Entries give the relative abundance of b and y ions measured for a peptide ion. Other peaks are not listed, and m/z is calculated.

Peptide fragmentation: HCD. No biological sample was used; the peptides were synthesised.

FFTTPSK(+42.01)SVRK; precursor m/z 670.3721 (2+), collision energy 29
147.1128	30	y1
295.1441	290	b2
303.2139	30	y2
396.1918	110	b3
422.2560	300	y7²⁺
472.7798	140	y8²⁺
489.3144	40	y4
497.2395	20	b4
523.3036	230	y9²⁺
596.8379	130	y10²⁺
659.4199	20	y5
746.4519	50	y6
843.5047	999	y7
944.5524	230	y8
1045.6000	450	y9
1192.6685	30	y10

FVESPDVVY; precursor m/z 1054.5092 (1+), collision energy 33
182.0812	30	y1
247.1441	999	b2
281.1496	110	y2
376.1867	490	b3
380.2180	30	y3
463.2187	519	b4
495.2449	10	y4
560.2715	30	b5
592.2977	480	y5
675.2985	350	b6
679.3297	80	y6
774.3668	390	b7
873.4352	80	b8

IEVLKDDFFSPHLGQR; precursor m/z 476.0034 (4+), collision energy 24
175.1190	30	y1
243.1339	270	b2
305.6746	30	y5²⁺
342.2024	20	b3
354.2010	160	y6²⁺
360.1990	80	y3
397.7170	80	y7²⁺
471.2512	100	y8²⁺
473.2831	100	y4
476.9101	20	b12³⁺
482.9090	160	y12³⁺
520.6037	200	y13³⁺
544.7855	50	y9²⁺
553.6265	909	y14³⁺
554.2897	320	b9²⁺
596.6407	999	y15³⁺
602.2989	30	y10²⁺
610.3420	30	y5
659.8124	200	y11²⁺
707.3947	80	y6
714.8615	20	b12²⁺
723.8599	250	y12²⁺
780.4019	30	y13²⁺
794.4268	50	y7

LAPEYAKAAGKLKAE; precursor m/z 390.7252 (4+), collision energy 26
148.0604	20	y1
185.1284	80	b2
219.0975	10	y2
347.1925	10	y3
358.7187	10	y7²⁺
394.2372	20	y8²⁺
458.2847	20	y9²⁺
459.2575	999	y13³⁺
482.9366	100	y14³⁺
493.8033	30	y10²⁺
575.3350	140	y11²⁺
639.8563	130	y12²⁺
645.3930	20	y6
688.3826	20	y13²⁺
716.4301	20	y7
787.4672	20	y8

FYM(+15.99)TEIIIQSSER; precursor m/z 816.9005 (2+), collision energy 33
175.1190	240	y1
304.1616	40	y2
311.1390	210	b2
391.1936	110	y3
458.1744	270	b3
478.2256	320	y4
559.2221	50	b4
606.2842	519	y5
688.2647	110	b5
719.3682	859	y6
801.3488	70	b6
832.4523	999	y7
945.5364	769	y8
1074.5790	390	y9
1175.6266	689	y10
1322.6620	90	y11

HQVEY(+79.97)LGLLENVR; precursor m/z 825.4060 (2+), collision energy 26
175.1190	180	y1
266.1248	779	b2
365.1932	270	b3
388.2303	140	y3
494.2358	120	b4
517.2729	160	y4
630.3569	150	y5
737.2654	150	b5
756.8765	190	y12²⁺
800.4625	340	y7
850.3495	140	b6
913.5466	180	y8
1020.4550	190	b8
1133.5391	60	b9
1156.5762	260	y9
1262.5817	50	b10
1285.6188	350	y10
1384.6873	999	y11

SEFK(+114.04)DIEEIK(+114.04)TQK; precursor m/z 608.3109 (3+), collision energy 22
147.1128	60	y1
217.0819	290	b2
275.1714	20	y2
364.1503	30	b3
366.2242	90	y5²⁺
376.2191	160	y3
430.7455	50	y6²⁺
482.2245	50	b7²⁺
495.2667	40	y7²⁺
546.7458	50	b8²⁺
551.8088	60	y8²⁺
603.2878	50	b9²⁺
606.2882	30	b4
609.3223	60	y9²⁺
618.3569	250	y4
721.3151	50	b5
724.3568	90	b10²⁺
730.3912	150	y10²⁺
731.4410	120	y5
803.9254	999	y11²⁺
834.3992	60	b6
838.9099	50	b12²⁺
860.4836	160	y6
868.4467	20	y12²⁺
963.4418	70	b7
989.5262	70	y7
1092.4844	110	b8
1205.5685	30	b9

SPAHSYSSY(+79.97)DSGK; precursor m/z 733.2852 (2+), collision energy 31
147.1128	130	y1
185.0921	160	b2
204.1343	200	y2
256.1292	110	b3
291.1663	490	y3
393.1881	370	b4
406.1932	90	y4
480.2201	180	b5
588.2057	30	b10²⁺
605.7242	999	y10²⁺
641.2428	310	y11²⁺
643.2834	90	b6
649.2229	70	y5
689.7692	360	y12²⁺
730.3155	50	b7
736.2549	130	y6
823.2869	340	y7
986.3503	440	y8
1060.3772	30	b9
1073.3823	949	y9
1175.4041	210	b10
1210.4413	230	y10
1262.4362	50	b11
1281.4784	160	y11
1319.4576	70	b12

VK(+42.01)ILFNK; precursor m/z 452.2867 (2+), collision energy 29
147.1128	120	y1
261.1557	380	y2
270.1812	829	b2
383.2653	250	b3
402.7525	170	y6²⁺
408.2242	470	y3
496.3493	80	b4
521.3082	450	y4
634.3923	999	y5
643.4178	20	b5
804.4978	480	y6

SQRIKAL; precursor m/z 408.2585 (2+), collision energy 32
132.1019	619	y1
203.1390	420	y2
216.0979	150	b2
307.1927	130	b5²⁺
331.2340	100	y3
342.7112	989	b6²⁺
364.7425	50	y6²⁺
372.1990	549	b3
444.3181	20	y4
485.2831	280	b4
600.4191	180	y5
613.3780	999	b5
684.4152	250	b6
728.4777	50	y6

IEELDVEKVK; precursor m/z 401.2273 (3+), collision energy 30
147.1128	440	y1
187.6417	20	y3²⁺
243.1339	529	b2
246.1812	20	y2
301.6972	110	y5²⁺
359.2107	240	y6²⁺
372.1765	240	b3
374.2762	470	y3
415.7527	280	y7²⁺
480.2740	100	y8²⁺
503.3188	699	y4
544.7953	100	y9²⁺
600.2875	110	b5
602.3872	569	y5
717.4141	999	y6
830.4982	500	y7
959.5408	40	y8

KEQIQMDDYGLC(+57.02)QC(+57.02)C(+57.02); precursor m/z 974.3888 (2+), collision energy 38
179.0485	999	y1
258.1448	100	b2
339.0791	889	y2
386.2034	180	b3
467.1377	60	y3
499.2875	140	b4
627.1683	60	y4
627.3461	80	b5
758.3865	60	b6
873.4135	50	b7
988.4404	120	b8
1151.5038	20	b9
1208.5253	70	b10
1321.6093	50	b11